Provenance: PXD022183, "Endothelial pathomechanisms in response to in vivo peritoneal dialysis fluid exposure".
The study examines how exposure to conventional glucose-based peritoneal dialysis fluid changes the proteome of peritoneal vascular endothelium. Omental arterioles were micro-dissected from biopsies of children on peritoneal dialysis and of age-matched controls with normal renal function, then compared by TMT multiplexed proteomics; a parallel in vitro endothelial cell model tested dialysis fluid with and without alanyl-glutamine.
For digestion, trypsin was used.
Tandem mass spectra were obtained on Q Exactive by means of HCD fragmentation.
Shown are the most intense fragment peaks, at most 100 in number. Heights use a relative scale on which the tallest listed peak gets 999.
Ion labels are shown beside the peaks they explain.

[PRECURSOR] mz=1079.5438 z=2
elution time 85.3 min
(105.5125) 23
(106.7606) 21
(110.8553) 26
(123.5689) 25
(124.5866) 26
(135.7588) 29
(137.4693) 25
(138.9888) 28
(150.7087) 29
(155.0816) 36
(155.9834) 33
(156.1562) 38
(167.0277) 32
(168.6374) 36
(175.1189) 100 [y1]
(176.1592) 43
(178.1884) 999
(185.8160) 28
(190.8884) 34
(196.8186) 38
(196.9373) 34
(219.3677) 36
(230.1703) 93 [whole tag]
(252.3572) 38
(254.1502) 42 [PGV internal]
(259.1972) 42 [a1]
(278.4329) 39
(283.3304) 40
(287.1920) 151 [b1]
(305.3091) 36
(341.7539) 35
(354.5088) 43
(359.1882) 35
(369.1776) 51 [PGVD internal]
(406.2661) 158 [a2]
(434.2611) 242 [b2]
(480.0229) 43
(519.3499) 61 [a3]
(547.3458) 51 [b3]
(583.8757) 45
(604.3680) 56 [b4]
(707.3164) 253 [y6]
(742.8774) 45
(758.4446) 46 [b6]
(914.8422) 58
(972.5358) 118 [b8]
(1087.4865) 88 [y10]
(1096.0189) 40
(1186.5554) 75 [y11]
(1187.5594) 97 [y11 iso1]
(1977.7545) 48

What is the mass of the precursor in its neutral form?
Using (m/z − 1.00728) × 2, the mass is 2157.073 Da.

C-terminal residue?
R, arginine.

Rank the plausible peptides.
1) [TMT6plex]-GFIGPGVDVPAPDMNTGER - 0.99

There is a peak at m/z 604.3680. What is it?
The peak at m/z 604.3680 belongs to b4, i.e. the first 4 residues (GFIG), charge 1+.

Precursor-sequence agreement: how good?
The calculated m/z equals 1079.5436; accordingly, the error equals +0.1 ppm.

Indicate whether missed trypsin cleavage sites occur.
There are none.